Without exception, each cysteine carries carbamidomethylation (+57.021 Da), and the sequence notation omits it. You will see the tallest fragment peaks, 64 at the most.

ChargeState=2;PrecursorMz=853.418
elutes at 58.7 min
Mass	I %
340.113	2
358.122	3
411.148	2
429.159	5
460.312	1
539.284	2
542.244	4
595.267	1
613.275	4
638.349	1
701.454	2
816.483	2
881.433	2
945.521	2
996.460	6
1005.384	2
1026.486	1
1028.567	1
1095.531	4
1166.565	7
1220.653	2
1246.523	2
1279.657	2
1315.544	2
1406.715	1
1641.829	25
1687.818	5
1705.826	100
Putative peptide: (pyro)-QTSADKM(ox)EDLQSLLK, probability 0.90
Modified residues: cyclisation to pyroglutamate on the N-terminus and oxidation on M7
Chemical formula: C71H120N18O28S
Calculated mass: 1704.8240 Da
Bond coverage: 6 of 14
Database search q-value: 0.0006
Precursor neutral mass: 1704.821 Da
Residues whose order the peaks leave open: Q1-S3, A4-D5, K6-M7, L10-Q11, S12-K15
Peaks accounted for: 1705.826 [precursor] | 701.454 [y6] | 1220.653 [y10] | 1005.384 [b9] | 1315.544 [b12-H2O] | 1246.523 [b11] | 816.483 [y7] | 945.521 [y8] | 1406.715 [y12] | 460.312 [y4]

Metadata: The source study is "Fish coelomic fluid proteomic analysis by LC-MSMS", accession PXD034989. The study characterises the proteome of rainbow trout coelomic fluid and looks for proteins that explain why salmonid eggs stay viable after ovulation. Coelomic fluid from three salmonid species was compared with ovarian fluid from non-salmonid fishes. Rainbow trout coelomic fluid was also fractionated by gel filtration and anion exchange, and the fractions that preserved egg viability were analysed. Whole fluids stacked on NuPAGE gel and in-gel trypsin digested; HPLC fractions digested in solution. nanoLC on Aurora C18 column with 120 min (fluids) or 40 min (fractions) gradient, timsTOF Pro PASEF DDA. Digestion was done with trypsin. Tandem mass spectra were obtained on timsTOF Pro.